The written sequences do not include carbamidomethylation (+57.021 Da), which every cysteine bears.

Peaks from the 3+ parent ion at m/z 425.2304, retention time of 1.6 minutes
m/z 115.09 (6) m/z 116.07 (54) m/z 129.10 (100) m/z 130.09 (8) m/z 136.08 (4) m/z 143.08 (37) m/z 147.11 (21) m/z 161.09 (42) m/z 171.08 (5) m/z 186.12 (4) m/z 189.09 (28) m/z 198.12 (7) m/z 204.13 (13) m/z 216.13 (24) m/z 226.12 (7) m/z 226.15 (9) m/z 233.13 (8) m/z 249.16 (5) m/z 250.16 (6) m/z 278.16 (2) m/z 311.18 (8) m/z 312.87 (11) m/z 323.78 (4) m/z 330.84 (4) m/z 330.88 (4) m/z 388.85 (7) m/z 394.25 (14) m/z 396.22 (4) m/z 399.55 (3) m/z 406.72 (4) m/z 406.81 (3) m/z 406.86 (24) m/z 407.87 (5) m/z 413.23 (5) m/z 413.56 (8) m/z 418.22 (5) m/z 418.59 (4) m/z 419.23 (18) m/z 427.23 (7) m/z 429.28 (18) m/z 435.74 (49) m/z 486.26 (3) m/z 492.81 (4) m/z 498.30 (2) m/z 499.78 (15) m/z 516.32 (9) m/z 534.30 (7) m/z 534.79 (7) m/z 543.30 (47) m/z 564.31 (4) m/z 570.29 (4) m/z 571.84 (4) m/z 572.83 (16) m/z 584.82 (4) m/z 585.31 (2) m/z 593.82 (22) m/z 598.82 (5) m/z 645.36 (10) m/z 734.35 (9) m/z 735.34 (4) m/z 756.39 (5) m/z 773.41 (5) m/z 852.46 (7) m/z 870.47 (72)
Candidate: STSKPQESPKGK
Posterior probability: 99%
Other contenders: nothing close
Modified residues: none
Calculated mass: 1272.6674 Da
Precursor error: +1.6 ppm
Intensity explained: 65%
Precursor neutral mass: 1272.669 Da
Residues the ladder does not order: P9-K10
Peak annotations:
m/z 115.09 (6) [?] m/z 116.07 (54) [?] m/z 129.10 (100) [y1-H2O] m/z 130.09 (8) [y1-NH3] m/z 136.08 (4) [?] m/z 143.08 (37) [?] m/z 147.11 (21) [y1] m/z 161.09 (42) [a2] m/z 171.08 (5) [b2-H2O] m/z 186.12 (4) [y2-H2O] m/z 189.09 (28) [b2] m/z 198.12 (7) [int PQ-CO] m/z 204.13 (13) [y2] m/z 216.13 (24) [int SK] m/z 226.12 (7) [int PQ] m/z 226.15 (9) [int KP] m/z 233.13 (8) [?] m/z 249.16 (5) [?] m/z 250.16 (6) [?] m/z 278.16 (2) [?] m/z 311.18 (8) [?] m/z 312.87 (11) [?] m/z 323.78 (4) [?] m/z 330.84 (4) [?] m/z 330.88 (4) [?] m/z 388.85 (7) [?] m/z 394.25 (14) [?] m/z 396.22 (4) [y11^3] m/z 399.55 (3) [?] m/z 406.72 (4) [?] m/z 406.81 (3) [?] m/z 406.86 (24) [?] m/z 407.87 (5) [?] m/z 413.23 (5) [?] m/z 413.56 (8) [?] m/z 418.22 (5) [?] m/z 418.59 (4) [?] m/z 419.23 (18) [?] m/z 427.23 (7) [y8-NH3^2] m/z 429.28 (18) [y4] m/z 435.74 (49) [y8^2] m/z 486.26 (3) [?] m/z 492.81 (4) [?] m/z 498.30 (2) [y5-H2O] m/z 499.78 (15) [y9^2] m/z 516.32 (9) [y5] m/z 534.30 (7) [y10-H2O^2] m/z 534.79 (7) [y10-H2O^2 isotope] m/z 543.30 (47) [y10^2] m/z 564.31 (4) [?] m/z 570.29 (4) [?] m/z 571.84 (4) [?] m/z 572.83 (16) [?] m/z 584.82 (4) [y11-H2O^2] m/z 585.31 (2) [y11-NH3^2] m/z 593.82 (22) [y11^2] m/z 598.82 (5) [?] m/z 645.36 (10) [y6] m/z 734.35 (9) [?] m/z 735.34 (4) [?] m/z 756.39 (5) [y7-NH3] m/z 773.41 (5) [y7] m/z 852.46 (7) [y8-H2O] m/z 870.47 (72) [y8]

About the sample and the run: Organism: Homo sapiens. The sample: strain: SUP-B15; material: cells; extract: HLA class I bound peptides (immunoprecipitation); method: Q Exactive. The spectra were recorded with HCD fragmentation.